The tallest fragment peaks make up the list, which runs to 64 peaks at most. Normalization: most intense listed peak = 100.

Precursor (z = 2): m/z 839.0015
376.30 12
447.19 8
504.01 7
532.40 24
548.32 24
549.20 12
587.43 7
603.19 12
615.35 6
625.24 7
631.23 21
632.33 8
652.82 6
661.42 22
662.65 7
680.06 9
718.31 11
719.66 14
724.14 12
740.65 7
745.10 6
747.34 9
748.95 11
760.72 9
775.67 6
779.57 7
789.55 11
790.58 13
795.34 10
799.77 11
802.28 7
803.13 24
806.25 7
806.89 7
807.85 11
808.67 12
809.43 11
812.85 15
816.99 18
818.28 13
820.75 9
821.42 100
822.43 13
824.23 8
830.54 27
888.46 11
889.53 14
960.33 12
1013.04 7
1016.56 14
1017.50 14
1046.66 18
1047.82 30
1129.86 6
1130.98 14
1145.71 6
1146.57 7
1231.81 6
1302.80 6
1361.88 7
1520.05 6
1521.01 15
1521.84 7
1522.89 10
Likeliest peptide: (tmt)-SSQVSAGK(ac)ITAK(tmt) - confident
Modifications: a TMT 6/10/11-plex tag on the N-terminus, acetylation on K8 and a TMT 6/10/11-plex tag on K12; Share of listed intensity explained: 25%; Bond coverage: 8 of 11; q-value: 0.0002; Source protein: Threonine aspartase 1 (TASP1, Q9H6P5); Organism: Homo sapiens; Measured neutral mass: 1675.988 Da
Peak identities: {"y1": 376.30, "y2": 447.19, "y3": 548.32, "y4": 661.42, "y6": 888.46, "y8": 1046.66, "y9": 1145.71, "b3": 532.40, "b4": 631.23, "b5": 718.31, "b6": 789.55, "b8": 1016.56, "y3 13C": 549.20, "b4 13C": 632.33}

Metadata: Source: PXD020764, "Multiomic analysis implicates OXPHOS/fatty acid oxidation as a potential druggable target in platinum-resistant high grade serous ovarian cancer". Sample source (organism): Homo sapiens. Conditions of this sample: material: cells; health: high grade serous ovarian cancer; extract: acetyl-lysine peptide enrichment (acetylome); multiplexed conditions: cell line pairs (platinum-sensitive and resistant), carboplatin 8 h, 24 h or vehicle, plus bridge channel. Proteins were digested with trypsin. Fragment spectra were generated by CID and measured on Orbitrap Fusion. MS2 resolution: low (0.5 m/z tolerance).